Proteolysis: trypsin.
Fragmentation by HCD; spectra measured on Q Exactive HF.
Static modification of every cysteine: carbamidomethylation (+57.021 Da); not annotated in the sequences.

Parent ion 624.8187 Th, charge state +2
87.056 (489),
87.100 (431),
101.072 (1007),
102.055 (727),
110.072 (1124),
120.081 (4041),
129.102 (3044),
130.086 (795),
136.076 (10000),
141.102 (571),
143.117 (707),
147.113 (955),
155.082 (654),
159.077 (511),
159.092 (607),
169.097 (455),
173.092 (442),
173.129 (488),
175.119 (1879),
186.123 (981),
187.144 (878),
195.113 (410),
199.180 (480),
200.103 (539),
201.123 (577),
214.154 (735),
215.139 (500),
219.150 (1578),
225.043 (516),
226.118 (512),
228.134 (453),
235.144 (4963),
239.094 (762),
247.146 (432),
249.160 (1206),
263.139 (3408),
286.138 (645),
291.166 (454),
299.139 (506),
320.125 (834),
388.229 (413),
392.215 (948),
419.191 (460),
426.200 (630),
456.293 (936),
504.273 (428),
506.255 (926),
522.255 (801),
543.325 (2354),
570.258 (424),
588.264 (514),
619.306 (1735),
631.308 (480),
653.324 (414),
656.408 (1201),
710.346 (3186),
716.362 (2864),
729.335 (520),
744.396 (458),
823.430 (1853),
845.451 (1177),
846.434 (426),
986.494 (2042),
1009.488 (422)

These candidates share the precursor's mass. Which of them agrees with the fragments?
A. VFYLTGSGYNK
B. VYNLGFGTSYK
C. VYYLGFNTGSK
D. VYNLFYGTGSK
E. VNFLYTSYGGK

Result: C, VYYLGFNTGSK.

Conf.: 99%
Labelled peaks: [(87.056, "immonium N"), (120.081, "immonium F"), (129.102, "y1-H2O"), (130.086, "y1-NH3"), (136.076, "immonium Y"), (147.113, "y1"), (159.077, "int. TG"), (235.144, "a2"), (263.139, "b2"), (291.166, "y3"), (392.215, "y4"), (426.200, "b3"), (506.255, "y5"), (653.324, "y6"), (710.346, "y7"), (823.430, "y8"), (986.494, "y9")]